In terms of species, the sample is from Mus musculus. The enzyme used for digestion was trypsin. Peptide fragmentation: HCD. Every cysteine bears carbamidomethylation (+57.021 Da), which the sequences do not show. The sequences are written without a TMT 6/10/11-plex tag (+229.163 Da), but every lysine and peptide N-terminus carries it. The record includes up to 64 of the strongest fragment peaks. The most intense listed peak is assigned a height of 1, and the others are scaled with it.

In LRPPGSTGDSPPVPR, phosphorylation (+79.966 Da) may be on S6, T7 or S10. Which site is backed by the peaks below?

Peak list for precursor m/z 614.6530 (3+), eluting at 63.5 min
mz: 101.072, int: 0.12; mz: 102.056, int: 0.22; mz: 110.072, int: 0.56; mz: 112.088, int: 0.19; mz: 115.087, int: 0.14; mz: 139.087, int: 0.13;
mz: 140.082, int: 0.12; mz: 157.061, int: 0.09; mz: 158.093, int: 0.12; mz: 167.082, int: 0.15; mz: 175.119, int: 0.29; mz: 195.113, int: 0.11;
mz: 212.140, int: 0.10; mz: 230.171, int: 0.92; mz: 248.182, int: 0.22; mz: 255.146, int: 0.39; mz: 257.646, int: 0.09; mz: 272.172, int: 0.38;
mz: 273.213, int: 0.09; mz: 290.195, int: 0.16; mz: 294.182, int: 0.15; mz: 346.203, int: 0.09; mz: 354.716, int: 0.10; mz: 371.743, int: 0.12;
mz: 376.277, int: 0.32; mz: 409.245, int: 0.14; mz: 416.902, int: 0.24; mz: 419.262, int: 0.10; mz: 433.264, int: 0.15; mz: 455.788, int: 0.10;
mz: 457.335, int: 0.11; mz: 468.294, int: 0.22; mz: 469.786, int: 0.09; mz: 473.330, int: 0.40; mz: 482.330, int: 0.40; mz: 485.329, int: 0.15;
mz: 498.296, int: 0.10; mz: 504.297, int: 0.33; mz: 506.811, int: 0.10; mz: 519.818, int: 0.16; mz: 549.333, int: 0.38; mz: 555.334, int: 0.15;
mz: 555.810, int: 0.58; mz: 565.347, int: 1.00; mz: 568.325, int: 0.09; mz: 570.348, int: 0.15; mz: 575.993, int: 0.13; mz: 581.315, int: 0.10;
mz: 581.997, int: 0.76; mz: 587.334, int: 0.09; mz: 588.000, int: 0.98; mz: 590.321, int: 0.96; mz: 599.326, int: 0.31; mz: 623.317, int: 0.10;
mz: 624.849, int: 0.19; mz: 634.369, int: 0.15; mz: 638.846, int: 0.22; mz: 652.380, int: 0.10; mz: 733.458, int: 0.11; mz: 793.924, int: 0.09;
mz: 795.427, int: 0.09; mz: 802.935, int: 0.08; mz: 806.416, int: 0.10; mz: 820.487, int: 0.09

S10, not T7, is consistent with b7^2 at 469.786, b8^2 at 498.296 and b9^2 at 555.810. Modification at S10 explains b6^2 at 419.262, b8^2 at 498.296 and b9^2 at 555.810; modification at S6 does not. So it is S10: LRPPGSTGDS[Phospho]PPVPR.

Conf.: high
Peak identities:
y5: 565.347
b10-98^2: 590.321
intact tag: 230.171
prec-98^3: 581.997
b9^2: 555.810
b2-17: 482.330
y2-17: 255.146
y2: 272.172
y1: 175.119
b11-98^2: 638.846
y4: 468.294
Imm-R-17: 112.088
b3-17^2: 290.195
y6-98: 634.369
internal PPV: 294.182
y1-17: 158.093
b5-17: 733.458
internal PP: 195.113
y8-98: 806.416
b8^2: 498.296
b6^2: 419.262
y13-98^2: 623.317
b6-17: 820.487
b7^2: 469.786